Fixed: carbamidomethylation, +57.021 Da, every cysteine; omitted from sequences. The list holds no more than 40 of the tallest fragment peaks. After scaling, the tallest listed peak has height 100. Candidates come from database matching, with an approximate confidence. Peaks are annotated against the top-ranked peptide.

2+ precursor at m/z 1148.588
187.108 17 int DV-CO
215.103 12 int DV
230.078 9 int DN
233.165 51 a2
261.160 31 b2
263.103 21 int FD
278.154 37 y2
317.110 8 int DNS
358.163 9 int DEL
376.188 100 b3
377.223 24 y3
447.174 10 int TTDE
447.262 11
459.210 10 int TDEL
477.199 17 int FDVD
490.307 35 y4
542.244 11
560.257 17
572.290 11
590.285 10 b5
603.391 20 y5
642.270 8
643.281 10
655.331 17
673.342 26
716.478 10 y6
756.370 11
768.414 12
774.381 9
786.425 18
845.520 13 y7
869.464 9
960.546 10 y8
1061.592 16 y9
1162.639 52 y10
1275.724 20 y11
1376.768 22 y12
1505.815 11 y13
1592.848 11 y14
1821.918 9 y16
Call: IFDVDNSETITTDELLLVMK
Match confidence: confident, 99%
Theoretical neutral mass: 2295.1556 Da; Intensity explained: 78%; Bonds covered: 17 of 19; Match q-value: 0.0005; Stretches of unproven order: I1-F2, M19-K20

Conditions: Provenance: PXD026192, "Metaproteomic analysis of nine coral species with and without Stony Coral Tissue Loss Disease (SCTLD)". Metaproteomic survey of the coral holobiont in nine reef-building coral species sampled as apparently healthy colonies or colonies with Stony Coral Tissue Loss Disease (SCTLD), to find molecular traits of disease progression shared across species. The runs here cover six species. Conditions of this sample: organism: Meandrina meandrites; material: coral nubbin (tissue with skeleton). Digestion: trypsin. The peptides were measured on Orbitrap Fusion Lumos.